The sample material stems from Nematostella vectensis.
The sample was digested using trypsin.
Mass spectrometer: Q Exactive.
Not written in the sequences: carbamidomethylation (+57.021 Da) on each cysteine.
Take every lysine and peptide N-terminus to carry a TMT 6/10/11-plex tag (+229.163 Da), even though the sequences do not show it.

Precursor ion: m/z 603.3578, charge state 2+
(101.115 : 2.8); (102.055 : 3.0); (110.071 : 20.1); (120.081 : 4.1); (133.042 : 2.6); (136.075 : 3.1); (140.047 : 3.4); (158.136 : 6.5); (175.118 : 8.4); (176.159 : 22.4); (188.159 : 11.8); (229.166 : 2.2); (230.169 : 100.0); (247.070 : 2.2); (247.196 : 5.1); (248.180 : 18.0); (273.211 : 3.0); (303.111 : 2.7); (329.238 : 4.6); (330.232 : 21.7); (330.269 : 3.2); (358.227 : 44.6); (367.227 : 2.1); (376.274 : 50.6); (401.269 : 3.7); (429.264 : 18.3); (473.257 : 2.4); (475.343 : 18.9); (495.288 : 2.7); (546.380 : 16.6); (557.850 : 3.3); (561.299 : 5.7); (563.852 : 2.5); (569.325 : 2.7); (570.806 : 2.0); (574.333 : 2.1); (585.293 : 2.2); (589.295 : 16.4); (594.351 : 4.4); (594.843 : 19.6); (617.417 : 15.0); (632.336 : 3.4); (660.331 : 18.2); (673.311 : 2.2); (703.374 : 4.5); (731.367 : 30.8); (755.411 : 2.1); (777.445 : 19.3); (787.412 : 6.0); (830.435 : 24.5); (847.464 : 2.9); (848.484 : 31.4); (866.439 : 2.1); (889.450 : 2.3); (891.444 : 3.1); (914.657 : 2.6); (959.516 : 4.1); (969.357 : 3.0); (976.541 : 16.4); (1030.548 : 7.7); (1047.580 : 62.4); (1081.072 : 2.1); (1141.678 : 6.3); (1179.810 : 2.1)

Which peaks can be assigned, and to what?
- imm C(cam), 133.042
- intact tag, 230.169
- int ACA, 303.111
- a1+, 330.232
- b1+, 358.227
- y1+, 376.274
- a2+, 401.269
- b2+, 429.264
- y2+, 475.343
- y3+, 546.380
- a3+, 561.299
- b3+, 589.295
- parent-H2O++, 594.351
- parent-NH3++, 594.843
- y4+, 617.417
- a4+, 632.336
- b4+, 660.331
- a5+, 703.374
- b5+, 731.367
- y5+, 777.445
- b6+, 830.435
- y6+, 848.484

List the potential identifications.
QACAAVK
Certainty: confident, 99%
Could also be: none close

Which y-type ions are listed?
y1, y2, y3, y4, y5 and y6.